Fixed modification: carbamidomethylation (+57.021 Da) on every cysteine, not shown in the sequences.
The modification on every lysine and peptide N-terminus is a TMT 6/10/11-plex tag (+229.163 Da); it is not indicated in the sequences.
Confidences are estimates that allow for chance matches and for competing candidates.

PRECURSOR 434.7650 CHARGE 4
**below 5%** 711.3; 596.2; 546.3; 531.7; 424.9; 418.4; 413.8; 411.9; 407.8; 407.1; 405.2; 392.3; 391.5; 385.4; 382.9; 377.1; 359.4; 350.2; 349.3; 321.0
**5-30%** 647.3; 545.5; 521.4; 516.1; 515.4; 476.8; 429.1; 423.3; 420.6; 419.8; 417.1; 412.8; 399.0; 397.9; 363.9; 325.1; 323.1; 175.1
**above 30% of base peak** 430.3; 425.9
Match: RQVILLHTELER
Match probability: 99%
Also possible: -
PTMs: only the fixed ones | Chemical formula: C74[13C]4H135N22[15N]O21 | Monoisotopic mass: 1735.0307 Da | Mass error: +0.1 ppm | Protein match: Dephospho-CoA kinase domain-containing protein (DCAKD, Q8WVC6) | Position in protein: 187-198 | Species: Homo sapiens | Order not fixed by the main ion series: R1-I4, L10-E11
Fragment ions:
- 175.1: y(1)
- 417.1: y(3)
- 546.3: y(4)
- 647.3: y(5)
- 363.9: b(4)²⁺
- 420.6: b(5)²⁺
- 476.8: b(6)²⁺
- 545.5: b(7)²⁺
- 521.4: b(11)³⁺
- 430.3: prec-H2O⁴⁺

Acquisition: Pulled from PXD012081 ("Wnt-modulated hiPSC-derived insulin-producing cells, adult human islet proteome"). The sample originates from Homo sapiens. Recorded for this sample: run type: fraction series; material: hiPSC-derived pancreatic endocrine cells and adult pancreatic islets (mixed in TMT pool); extract: basic pH reversed-phase peptide fraction. The protease here was trypsin. Instrument: Orbitrap Fusion, CID. MS2 resolution: low (0.5 m/z tolerance).